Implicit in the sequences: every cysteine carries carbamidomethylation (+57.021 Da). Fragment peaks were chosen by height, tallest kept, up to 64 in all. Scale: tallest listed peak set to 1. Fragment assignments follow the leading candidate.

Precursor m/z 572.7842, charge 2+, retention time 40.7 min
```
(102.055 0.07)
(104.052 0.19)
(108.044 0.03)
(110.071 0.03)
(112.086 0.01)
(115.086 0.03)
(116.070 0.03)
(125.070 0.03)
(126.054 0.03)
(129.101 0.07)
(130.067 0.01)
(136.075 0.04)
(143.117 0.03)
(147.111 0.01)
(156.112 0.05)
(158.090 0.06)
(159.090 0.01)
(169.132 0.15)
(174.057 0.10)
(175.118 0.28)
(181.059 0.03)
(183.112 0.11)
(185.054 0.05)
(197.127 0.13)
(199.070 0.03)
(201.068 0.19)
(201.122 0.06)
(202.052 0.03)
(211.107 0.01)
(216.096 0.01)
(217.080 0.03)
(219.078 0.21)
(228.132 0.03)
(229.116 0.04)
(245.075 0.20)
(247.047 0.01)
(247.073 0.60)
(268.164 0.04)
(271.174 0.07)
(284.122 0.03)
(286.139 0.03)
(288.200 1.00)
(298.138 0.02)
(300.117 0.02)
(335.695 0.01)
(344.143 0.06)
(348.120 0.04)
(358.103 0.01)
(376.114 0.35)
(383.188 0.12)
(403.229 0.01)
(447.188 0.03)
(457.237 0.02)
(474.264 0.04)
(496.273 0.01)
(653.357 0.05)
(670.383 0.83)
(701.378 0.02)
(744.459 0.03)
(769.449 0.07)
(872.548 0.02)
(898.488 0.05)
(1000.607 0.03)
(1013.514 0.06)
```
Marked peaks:
  288.200 y2+
  670.383 y6+
  247.073 b2+
  376.114 b3+
  175.118 y1+
  219.078 a2+
  245.075 int DE
  104.052 Imm-M
  169.132 int VP-CO
  197.127 int VP
  383.188 int PVAD
  271.174 y2-NH3+
  102.055 Imm-E
  769.449 y7+
  158.090 y1-NH3+
  1013.514 y9+
  201.122 int EV-CO
  344.143 int DEV
  653.357 y6-NH3+
  898.488 y8+
  268.164 int PVA
  348.120 a3+
  474.264 y4+
  229.116 int EV
  217.080 int DE-CO
  286.139 int VAD
  457.237 y4-NH3+
  358.103 b3-H2O+
  496.273 int PVADI
  335.695 y6++
  403.229 y3+
  112.086 Imm-R-NH3
  211.107 int EV-H2O
Candidate: MDEVPVADIR - firm, 99%
Modified residues: none | Calculated monoisotopic mass: 1143.5594 Da | Backbone bonds with an ion: 8 of 9 | Species: Streptomyces coelicolor | Measured neutral mass: 1143.554 Da

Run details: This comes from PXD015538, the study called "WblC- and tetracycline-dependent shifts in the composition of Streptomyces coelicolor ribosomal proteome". The sample analysed here came from Streptomyces coelicolor A3(2). Proteins were proteolysed with trypsin. These are HCD spectra acquired on Q Exactive.